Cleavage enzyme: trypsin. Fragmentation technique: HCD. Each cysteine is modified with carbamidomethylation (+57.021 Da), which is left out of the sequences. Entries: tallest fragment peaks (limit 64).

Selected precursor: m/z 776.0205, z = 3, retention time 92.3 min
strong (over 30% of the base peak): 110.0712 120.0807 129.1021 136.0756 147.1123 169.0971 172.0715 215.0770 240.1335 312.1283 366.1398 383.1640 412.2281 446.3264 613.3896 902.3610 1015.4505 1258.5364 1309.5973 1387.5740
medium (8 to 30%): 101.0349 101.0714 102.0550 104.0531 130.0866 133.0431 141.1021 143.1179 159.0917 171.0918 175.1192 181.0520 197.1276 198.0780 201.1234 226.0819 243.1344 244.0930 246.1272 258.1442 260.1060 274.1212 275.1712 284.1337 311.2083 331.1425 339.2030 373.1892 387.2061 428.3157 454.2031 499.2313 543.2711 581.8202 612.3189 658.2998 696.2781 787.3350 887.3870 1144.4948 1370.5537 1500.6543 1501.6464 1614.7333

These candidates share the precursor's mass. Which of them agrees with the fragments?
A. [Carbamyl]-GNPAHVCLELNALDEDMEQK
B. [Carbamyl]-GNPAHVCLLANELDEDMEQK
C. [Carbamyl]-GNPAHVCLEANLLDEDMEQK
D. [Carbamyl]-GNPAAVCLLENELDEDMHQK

Option D: [Carbamyl]-GNPAAVCLLENELDEDMHQK. Matching the b and y ions to the spectrum gives 6 for A, 6 for B, 6 for C and 18 for D.

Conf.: high, 99%
Fragment matches: 101.03: b1; 101.07: immonium Q; 102.06: immonium E; 104.05: immonium M; 110.07: immonium H; 129.10: y1-H2O; 130.09: y1-NH3; 133.04: immonium C(cam); 141.10: internal-PA-CO; 147.11: y1; 169.10: internal-PA; 215.08: b2; 226.08: internal-EN-H2O; 240.13: internal-PAA; 243.13: internal-LE; 244.09: internal-EN; 246.13: internal-CL-CO; 258.14: y2-NH3; 260.11: internal-VC; 274.12: internal-CL; 275.17: y2; 284.13: a3; 312.13: b3; 331.14: internal-AVC; 339.20: internal-PAAV; 366.14: b4-NH3; 373.19: internal-VCL; 383.16: b4; 387.21: internal-CLL; 412.23: y3; 454.20: b5; 499.23: y8-H2O++; 543.27: y4; 612.32: internal-PAAVCL; 658.30: y5; 696.28: b7-NH3; 787.34: y6; 887.39: y14++; 902.36: y7; 1015.45: y8; 1144.49: y9; 1258.54: y10; 1370.55: y11-NH3; 1387.57: y11; 1500.65: y12; 1501.65: y12 13C